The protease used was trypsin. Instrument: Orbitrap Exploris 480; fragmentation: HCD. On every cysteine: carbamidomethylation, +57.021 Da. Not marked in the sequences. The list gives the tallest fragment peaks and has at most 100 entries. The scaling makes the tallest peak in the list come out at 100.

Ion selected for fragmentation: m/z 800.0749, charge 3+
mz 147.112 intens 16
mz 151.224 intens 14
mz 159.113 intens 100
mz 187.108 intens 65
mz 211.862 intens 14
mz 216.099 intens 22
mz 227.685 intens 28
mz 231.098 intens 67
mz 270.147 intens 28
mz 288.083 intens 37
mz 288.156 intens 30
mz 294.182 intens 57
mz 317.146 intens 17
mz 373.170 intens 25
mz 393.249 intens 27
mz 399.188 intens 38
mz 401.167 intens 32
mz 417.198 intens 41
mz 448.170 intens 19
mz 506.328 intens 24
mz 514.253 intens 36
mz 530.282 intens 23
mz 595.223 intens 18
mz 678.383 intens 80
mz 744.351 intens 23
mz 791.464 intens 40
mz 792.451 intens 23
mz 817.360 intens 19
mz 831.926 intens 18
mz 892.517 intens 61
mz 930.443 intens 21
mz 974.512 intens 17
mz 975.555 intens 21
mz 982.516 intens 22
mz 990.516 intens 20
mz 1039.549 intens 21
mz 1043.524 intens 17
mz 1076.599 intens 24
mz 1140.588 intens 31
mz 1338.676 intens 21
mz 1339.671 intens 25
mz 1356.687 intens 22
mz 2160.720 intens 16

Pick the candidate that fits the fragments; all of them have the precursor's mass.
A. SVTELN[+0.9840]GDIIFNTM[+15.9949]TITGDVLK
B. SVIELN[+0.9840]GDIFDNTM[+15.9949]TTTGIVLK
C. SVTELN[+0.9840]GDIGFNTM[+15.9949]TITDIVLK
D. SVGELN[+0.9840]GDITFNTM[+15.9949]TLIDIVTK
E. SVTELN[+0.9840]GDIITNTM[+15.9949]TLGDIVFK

E; SVTELN[+0.9840]GDIITNTM[+15.9949]TLGDIVFK.

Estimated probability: 95%
Fragment matches: y1 at 147.11, a2 at 159.11, b2 at 187.11, internal TN at 216.10, internal TE at 231.10, b3-H2O at 270.15, internal N[+0.9840]GD at 288.08, b3 at 288.16, y2 at 294.18, internal TNT at 317.15, y3 at 393.25, b4-H2O at 399.19, internal LN[+0.9840]GD at 401.17, b4 at 417.20, y4 at 506.33, b5 at 530.28, y6 at 678.38, y7 at 791.46, b8 at 817.36, y8 at 892.52, b9 at 930.44, y9-CH4SO at 975.56, y18-H2O++ at 982.52, y9 at 1039.55, b10 at 1043.52, y10-CH4SO at 1076.60, y10 at 1140.59, y12-NH3 at 1338.68, y12-NH3 13C at 1339.67